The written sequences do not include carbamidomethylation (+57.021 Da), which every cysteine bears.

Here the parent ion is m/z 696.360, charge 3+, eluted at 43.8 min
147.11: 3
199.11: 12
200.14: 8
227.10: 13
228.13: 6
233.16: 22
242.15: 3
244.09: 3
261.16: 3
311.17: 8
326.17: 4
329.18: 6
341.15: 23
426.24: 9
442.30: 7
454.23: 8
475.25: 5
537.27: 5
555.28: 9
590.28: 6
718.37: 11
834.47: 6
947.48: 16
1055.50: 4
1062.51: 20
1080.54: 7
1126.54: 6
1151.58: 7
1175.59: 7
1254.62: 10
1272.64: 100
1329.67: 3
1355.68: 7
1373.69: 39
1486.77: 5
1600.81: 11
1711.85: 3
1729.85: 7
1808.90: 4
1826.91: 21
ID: FIPENITPIDTQKDEQAK
Confidence: high
Mods: none; Calculated monoisotopic mass: 2086.0582 Da; Intensity explained: 88%; Cleavages seen: 13 of 17; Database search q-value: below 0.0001; Measured neutral mass: 2086.058 Da; Residues whose order the peaks leave open: F1-I2, T11-Q12, E15-A17
Peak labels:
ion	m/z
y1	147.11
TP internal	199.11
y2-18	200.14
PE internal	227.10
NI internal	228.13
a2	233.16
EN internal	244.09
b2	261.16
PID internal	326.17
y3-17	329.18
PEN internal	341.15
NITP internal	426.24
IPEN internal	454.23
y4	475.25
PENIT internal	555.28
y5	590.28
y6	718.37
y8	947.48
y9	1062.51
y10	1175.59
y11-18	1254.62
y11	1272.64
y12-18	1355.68
y12	1373.69
y13	1486.77
y14	1600.81
y15-18	1711.85
y15	1729.85
y16-18	1808.90
y16	1826.91

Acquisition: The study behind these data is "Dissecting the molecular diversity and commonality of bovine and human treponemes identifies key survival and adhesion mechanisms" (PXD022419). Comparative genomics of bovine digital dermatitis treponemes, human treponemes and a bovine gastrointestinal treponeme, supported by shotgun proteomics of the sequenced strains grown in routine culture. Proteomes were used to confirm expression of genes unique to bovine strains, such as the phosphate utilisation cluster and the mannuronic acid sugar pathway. The sample: organism: Treponema phagedenis; material: cell pellet. The enzyme used for digestion was trypsin. The instrument in this experiment was Q Exactive.